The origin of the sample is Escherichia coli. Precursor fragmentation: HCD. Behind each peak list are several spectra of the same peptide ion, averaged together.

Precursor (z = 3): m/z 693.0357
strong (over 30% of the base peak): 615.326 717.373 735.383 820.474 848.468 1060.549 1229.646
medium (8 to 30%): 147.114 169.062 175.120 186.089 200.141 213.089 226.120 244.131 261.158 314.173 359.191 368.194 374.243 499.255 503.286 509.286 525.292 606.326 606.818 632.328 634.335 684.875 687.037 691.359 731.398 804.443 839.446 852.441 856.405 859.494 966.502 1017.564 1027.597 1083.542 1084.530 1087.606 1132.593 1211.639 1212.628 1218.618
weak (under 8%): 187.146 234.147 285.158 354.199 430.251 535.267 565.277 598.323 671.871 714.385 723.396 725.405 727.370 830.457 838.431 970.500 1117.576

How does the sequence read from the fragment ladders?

Precursor at m/z 693.0357 and 3+, hence neutral mass 2076.085 Da.

y ions, from the C-terminus, starting at water plus a proton (19.018):
y1 147.114: +128.096 = K
y2 261.158: +114.044 = N
y3 374.243: +113.085 = L/I
y4 503.286: +129.043 = E
y5 632.328: +129.042 = E
y6 731.398: +99.070 = V
y7 859.494: +128.096 = K
y9 1017.564: +158.070 = perhaps A + S, or G + T (order unknown)
y10 1132.593: +115.029 = D
y11 1229.646: +97.053 = P
Step from the final y ion to the whole peptide (MH+): 847.45 = unidentified residues

b ladder, read from the N-terminal end, beginning with a proton (1.007):
b ion 535.267: +534.260 = unidentified residues
b ion 634.335: +99.068 = V
b ion 735.383: +101.048 = T
b ion 848.468: +113.085 = L/I
b ion 1060.549: +212.081 = perhaps D + P (order unknown)
b ion 1117.576: +57.027 = G
b ion 1218.618: +101.042 = T

Result: <534.260>VTLPDGTKVEELNK, incomplete where a mass is shown. L stands for leucine or isoleucine, which have the same mass.

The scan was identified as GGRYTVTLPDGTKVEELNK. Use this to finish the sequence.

GGRYT weighs 534.255, for the gap of 534.260.
The whole peptide comes to 2076.085 Da, against 2076.085 measured.

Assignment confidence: 0.99
Annotated peaks:
147.11,y1+
261.16,y2+
374.24,y3+
503.29,y4+
632.33,y5+
731.40,y6+
859.49,y7+
430.25,y7++
1017.56,y9+
509.29,y9++
1132.59,y10+
1229.65,y11+
615.33,y11++
671.87,y12++
535.27,b5+
634.34,b6+
735.38,b7+
368.19,b7++
848.47,b8+
1060.55,b10+
1117.58,b11+
1218.62,b12+
723.40,b14++
852.44,b16++
244.13,y2-NH3+
1211.64,y11-H2O+
1212.63,y11-NH3+
606.33,y11-H2O++
606.82,y11-NH3++
717.37,b7-H2O+
359.19,b7-H2O++
830.46,b8-H2O+
820.47,a8+
687.04,p-H2O+++
213.09,internal PD
499.26,internal PDGTK
598.32,internal PDGTKV